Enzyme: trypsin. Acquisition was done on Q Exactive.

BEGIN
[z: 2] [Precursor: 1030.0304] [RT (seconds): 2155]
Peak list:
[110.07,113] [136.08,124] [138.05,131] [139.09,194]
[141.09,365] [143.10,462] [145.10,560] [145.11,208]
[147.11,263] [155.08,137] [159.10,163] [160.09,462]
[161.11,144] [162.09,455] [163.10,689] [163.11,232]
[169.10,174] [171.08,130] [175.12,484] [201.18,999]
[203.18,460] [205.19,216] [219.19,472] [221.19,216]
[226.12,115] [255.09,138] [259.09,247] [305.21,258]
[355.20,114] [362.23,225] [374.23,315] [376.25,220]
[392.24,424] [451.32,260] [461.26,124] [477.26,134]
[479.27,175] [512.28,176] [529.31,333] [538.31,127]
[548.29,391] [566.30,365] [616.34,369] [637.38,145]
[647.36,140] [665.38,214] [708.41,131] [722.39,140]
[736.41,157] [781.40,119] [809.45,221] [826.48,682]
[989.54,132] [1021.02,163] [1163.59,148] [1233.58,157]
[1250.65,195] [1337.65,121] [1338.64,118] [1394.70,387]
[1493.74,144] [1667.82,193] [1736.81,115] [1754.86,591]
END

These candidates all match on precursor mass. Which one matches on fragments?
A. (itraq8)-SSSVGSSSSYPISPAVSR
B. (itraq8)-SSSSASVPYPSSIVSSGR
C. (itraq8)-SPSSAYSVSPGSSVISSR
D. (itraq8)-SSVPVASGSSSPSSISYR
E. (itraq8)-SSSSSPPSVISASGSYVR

A; (itraq8)-SSSVGSSSSYPISPAVSR.

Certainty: 0.99
Fragment matches:
136.08: imm. Y
175.12: y1
305.21: intact tag
355.20: int(SPAV)
392.24: b1
461.26: b2-H2O
479.27: b2
512.28: y5-NH3
529.31: y5
538.31: a3
548.29: b3-H2O
566.30: b3
616.34: y6
637.38: a4
647.36: b4-H2O
665.38: b4
722.39: b5
809.45: y8-NH3
826.48: y8
989.54: y9
1021.02: parent-H2O++
1163.59: y11
1233.58: b10
1250.65: y12
1337.65: y13
1394.70: y14
1493.74: y15
1667.82: y17